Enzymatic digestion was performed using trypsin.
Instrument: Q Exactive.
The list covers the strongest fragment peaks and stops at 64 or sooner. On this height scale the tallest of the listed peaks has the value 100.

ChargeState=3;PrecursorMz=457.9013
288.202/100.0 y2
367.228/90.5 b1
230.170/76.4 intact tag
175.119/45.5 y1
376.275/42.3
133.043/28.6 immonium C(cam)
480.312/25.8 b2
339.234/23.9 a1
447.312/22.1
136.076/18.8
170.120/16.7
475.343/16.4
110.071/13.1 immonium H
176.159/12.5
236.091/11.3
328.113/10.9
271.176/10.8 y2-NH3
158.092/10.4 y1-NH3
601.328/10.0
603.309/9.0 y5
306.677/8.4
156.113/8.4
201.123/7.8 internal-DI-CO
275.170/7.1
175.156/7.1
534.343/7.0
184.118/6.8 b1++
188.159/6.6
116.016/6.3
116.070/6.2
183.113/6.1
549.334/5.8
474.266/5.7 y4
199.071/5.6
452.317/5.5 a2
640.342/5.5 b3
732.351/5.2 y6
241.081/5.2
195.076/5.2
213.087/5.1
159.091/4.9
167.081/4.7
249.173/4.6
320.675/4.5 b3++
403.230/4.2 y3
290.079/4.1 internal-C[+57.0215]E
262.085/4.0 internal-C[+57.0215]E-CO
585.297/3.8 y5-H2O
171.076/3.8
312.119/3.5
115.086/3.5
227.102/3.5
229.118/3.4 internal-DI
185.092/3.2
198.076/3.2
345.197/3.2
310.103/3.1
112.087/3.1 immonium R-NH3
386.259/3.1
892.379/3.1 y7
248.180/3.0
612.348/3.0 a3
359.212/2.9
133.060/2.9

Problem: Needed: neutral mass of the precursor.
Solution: With 1.00728 as the proton mass, (m/z − 1.00728) × 3 = 1370.682 Da.

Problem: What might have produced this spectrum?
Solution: [+229.1629]-HLC[+57.0215]EEADIR 0.99

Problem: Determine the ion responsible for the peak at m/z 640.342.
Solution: The ion observed at m/z 640.342 is b3. It represents the first 3 residues (HLC), charge 1+.

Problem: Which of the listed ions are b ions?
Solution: b1, b2 and b3.